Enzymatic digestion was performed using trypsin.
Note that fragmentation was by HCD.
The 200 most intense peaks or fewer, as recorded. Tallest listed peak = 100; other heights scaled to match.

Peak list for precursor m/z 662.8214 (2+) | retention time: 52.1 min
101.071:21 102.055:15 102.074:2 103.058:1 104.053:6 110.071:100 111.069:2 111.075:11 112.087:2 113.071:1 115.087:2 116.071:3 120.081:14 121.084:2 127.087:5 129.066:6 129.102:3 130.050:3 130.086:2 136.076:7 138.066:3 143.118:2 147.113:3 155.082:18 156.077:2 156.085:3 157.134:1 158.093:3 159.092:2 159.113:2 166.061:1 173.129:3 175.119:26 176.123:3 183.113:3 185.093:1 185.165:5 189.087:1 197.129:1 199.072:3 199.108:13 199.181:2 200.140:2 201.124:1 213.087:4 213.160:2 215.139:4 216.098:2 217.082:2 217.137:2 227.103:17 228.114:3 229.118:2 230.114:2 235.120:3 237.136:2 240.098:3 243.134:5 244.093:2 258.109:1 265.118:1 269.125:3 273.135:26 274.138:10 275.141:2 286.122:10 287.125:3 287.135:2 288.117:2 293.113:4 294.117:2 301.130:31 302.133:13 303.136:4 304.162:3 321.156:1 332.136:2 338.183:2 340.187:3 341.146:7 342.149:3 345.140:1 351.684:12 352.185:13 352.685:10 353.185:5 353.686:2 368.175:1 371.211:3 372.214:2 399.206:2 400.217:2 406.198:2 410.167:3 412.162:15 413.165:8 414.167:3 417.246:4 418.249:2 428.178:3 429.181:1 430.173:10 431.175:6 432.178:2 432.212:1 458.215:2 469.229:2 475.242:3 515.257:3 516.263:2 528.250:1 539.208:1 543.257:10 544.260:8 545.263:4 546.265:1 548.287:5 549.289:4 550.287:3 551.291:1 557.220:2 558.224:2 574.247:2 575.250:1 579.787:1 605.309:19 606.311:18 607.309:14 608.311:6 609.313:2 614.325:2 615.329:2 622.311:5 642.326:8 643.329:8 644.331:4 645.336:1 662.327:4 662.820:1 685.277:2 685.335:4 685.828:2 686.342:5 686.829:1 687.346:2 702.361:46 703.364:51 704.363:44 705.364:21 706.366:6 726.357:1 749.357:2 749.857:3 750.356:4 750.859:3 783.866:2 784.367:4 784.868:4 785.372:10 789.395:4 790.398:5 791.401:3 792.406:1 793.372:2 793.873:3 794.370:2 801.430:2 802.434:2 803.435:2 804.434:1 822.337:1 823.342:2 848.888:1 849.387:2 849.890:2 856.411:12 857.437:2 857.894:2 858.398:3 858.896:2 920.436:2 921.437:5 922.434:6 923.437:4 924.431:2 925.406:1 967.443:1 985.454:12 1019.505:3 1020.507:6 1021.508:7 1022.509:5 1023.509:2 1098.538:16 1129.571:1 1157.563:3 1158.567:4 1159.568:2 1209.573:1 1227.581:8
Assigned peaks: y1 +R 175.119 | y2 +Y 338.183 | y3 +H 475.242 | y4 +F 622.311 | y5 +Y 785.372 | y6 +A 856.411 | y7 +E 985.454 | y8 +L 1098.538 | y9 +E 1227.581 | b2 +PE 227.103 | b3 +L 340.187 | b4 +E 469.229 | y1-NH3 158.093 | y2-NH3 321.156 | y3-NH3 458.215 | y7-H2O 967.443 | y9-H2O 1209.573 | a2 199.108 | prec++ 662.820 | imm E 102.055 | imm H 110.071 | imm R-NH3 112.087 | imm F 120.081 | imm Y 136.076 | imm E 13C 103.058 | imm H 13C 111.075 | imm F 13C 121.084 | y1 13C 176.123
Suggested sequence: PELEAYFHYR - near certain
Modifications: none
Formula: C63H85N15O17
Calculated monoisotopic mass: 1323.6248 Da
Precursor error: +2.6 ppm
Matched intensity: 26%
Backbone bonds with an ion: 9 of 9
Measured neutral mass: 1323.628 Da
Order not shown by the fragments: none